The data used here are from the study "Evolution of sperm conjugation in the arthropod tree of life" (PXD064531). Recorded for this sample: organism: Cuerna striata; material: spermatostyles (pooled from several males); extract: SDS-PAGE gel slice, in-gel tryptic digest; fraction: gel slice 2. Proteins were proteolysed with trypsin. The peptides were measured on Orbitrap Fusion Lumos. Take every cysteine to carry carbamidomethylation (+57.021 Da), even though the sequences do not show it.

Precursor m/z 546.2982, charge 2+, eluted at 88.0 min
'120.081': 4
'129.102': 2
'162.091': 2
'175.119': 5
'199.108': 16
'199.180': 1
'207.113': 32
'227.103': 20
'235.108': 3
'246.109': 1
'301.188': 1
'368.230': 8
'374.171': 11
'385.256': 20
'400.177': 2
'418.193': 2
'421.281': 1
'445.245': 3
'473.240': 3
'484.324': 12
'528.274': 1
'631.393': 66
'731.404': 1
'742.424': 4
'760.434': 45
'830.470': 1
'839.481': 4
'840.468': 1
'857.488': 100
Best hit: SFPEFVPLR
Certainty: almost certain, 99%
Chemical formula: C53H78N12O13
Cleavages seen: 6 of 8
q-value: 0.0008
Observed mass: 1090.582 Da
Order not fixed by the main ion series: S1-F2, P7-L8
Interpreted peaks: 857.488 -> y7+ | 631.393 -> y5+ | 760.434 -> y6+ | 207.113 -> a2+ | 227.103 -> int PE | 385.256 -> y3+ | 199.108 -> int PE-CO | 484.324 -> y4+ | 374.171 -> int FPE | 368.230 -> y3-NH3+ | 175.119 -> y1+ | 839.481 -> y7-H2O+ | 742.424 -> y6-H2O+ | 120.081 -> F immonium | 473.240 -> int PEFV | 235.108 -> b2+ | 840.468 -> y7-NH3+